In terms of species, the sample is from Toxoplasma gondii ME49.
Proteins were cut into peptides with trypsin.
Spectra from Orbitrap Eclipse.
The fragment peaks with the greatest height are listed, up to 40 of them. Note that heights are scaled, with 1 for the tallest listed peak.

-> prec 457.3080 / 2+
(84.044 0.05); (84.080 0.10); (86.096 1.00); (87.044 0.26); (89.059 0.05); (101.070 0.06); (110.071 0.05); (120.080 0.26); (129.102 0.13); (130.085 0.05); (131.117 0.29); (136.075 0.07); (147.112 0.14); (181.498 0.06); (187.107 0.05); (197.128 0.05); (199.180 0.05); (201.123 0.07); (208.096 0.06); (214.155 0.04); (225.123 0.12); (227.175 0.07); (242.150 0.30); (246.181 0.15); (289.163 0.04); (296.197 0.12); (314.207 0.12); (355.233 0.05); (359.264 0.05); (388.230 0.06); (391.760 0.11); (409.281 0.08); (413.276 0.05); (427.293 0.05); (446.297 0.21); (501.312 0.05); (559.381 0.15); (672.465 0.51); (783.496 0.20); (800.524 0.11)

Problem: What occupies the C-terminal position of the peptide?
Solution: K, lysine.

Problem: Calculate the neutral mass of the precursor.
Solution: 912.601 Da; that is (m/z − 1.00728) times 2.

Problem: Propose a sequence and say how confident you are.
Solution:
1. LQLISIVK: 0.99

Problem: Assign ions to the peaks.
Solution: 147.112 y1+, 246.181 y2+, 359.264 y3+, 446.297 y4+, 559.381 y5+, 672.465 y6+, 800.524 y7+, 242.150 b2+, 355.233 b3+, 129.102 y1-H2O+, 130.085 y1-NH3+, 783.496 y7-NH3+, 391.760 y7-H2O++, 225.123 b2-NH3+, 214.155 a2+, 199.180 internal LI-CO, 201.123 internal IS, 227.175 internal LI, 296.197 internal LIS-H2O, 314.207 internal LIS, 413.276 internal ISIV, 427.293 internal LISI, 84.044 imm(Q-NH3), 84.080 imm(K-NH3), 86.096 imm(L/I), 101.070 imm(Q)